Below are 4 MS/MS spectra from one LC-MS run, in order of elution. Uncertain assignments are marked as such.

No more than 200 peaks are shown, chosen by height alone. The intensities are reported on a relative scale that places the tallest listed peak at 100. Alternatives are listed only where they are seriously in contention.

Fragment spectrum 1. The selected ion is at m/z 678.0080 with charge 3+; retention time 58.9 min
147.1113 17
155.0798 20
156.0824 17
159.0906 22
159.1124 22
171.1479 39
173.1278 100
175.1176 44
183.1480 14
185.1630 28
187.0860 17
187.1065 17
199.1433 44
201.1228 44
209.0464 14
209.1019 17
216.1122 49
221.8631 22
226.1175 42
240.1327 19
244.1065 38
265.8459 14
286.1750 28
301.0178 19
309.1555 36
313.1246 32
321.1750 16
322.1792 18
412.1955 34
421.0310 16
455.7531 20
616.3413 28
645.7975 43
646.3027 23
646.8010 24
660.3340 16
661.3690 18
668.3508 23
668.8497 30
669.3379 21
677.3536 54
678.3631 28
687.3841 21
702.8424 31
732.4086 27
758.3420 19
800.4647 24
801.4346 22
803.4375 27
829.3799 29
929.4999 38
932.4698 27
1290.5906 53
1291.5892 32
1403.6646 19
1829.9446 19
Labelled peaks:
1290.5906 → y12
216.1122 → a2
175.1176 → y1
645.7975 → y12 2+
244.1065 → b2
412.1955 → b4-H2O
313.1246 → b3-H2O
1291.5892 → y12 isotope
286.1750 → int. SVV
932.4698 → y8
803.4375 → y7
732.4086 → y6
646.8010 → y12 2+ 2nd isotope
646.3027 → y12 2+ isotope
159.0906 → Imm-W
1403.6646 → y13
661.3690 → y5
322.1792 → y5-H2O 2+
Proposed peptide: GWSVVVIGGDEEAAEKTQR via the M+1 peak (confidence 90%)

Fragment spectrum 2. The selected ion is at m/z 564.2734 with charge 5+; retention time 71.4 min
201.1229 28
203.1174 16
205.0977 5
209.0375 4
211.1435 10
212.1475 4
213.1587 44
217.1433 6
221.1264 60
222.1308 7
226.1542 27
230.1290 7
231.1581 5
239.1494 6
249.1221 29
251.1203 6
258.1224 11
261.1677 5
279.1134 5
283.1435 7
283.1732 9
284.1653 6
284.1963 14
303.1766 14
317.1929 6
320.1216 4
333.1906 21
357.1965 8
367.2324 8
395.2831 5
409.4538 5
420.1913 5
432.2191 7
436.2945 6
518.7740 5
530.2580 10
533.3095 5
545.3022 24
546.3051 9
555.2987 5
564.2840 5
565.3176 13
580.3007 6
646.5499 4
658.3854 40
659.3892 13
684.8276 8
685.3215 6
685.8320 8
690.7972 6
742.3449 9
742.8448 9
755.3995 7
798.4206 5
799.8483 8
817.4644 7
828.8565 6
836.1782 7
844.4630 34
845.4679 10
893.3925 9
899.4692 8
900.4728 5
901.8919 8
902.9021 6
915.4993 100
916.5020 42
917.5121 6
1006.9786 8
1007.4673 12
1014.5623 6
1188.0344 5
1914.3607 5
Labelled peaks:
201.1229 → b2
333.1906 → y2
893.3925 → y16-NH3 2+
742.8448 → y13 2+ isotope
742.3449 → y13 2+
901.8919 → y16 2+
684.8276 → y12 2+
799.8483 → y14 2+
1006.9786 → y18 2+
899.4692 → y7
284.1653 → b3-H2O
533.3095 → y4
798.4206 → y6
518.7740 → y8 2+
900.4728 → y7 isotope
Proposed peptide: TVTFMPKPIFGDN(+0.98)GSGMHTHQSIWK (confidence 90%)

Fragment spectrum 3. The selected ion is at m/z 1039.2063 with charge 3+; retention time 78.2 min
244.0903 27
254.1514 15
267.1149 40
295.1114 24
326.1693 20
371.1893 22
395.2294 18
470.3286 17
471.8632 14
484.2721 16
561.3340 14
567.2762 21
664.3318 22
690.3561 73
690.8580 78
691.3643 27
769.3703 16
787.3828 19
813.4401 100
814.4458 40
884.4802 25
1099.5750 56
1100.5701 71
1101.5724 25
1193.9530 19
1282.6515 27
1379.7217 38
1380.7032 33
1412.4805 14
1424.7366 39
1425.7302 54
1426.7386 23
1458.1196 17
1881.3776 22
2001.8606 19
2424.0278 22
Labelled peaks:
813.4401 → y8
690.8580 → y14 2+ isotope
690.3561 → y14 2+
814.4458 → y8 isotope
1282.6515 → y13
691.3643 → y14 2+ 2nd isotope
884.4802 → y9
567.2762 → int. PPATEA
395.2294 → b4-H2O
484.2721 → b5
Proposed peptide: ELGLAPLPAVTTTESPASPPATEAPPSAVQSK via the M+1 peak (confidence 60%)

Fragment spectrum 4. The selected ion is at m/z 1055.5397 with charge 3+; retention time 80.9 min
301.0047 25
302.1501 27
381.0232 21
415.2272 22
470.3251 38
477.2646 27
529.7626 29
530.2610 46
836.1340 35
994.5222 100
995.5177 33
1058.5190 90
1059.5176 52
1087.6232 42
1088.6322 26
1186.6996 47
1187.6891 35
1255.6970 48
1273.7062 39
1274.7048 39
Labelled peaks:
994.5222 → y10-CH4SO
1058.5190 → y10
1059.5176 → y10 isotope
1186.6996 → b12
530.2610 → int. PGFID
1087.6232 → b11
995.5177 → y10-CH4SO isotope
529.7626 → y10 2+
302.1501 → int. PGF
1088.6322 → b11 isotope
Proposed peptide: LLAPHGITVNAVSPGFIDSGSAPPEELAGM(+15.99)AK via the M+2 peak (confidence 60%)

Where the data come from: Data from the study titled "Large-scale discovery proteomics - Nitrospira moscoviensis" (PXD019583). organism=Nitrospira moscoviensis. Conditions of this sample: run type: fraction series; strain: M-1; genome: NZ_CP011801.1; material: cells; medium: NOB mineral salts medium with nitrite; setting: membrane bioreactor, steady state; extract: soluble protein fraction, high pH reversed-phase fractionated; fraction: high pH fraction 8. The digesting enzyme was trypsin. Instrument: Q Exactive.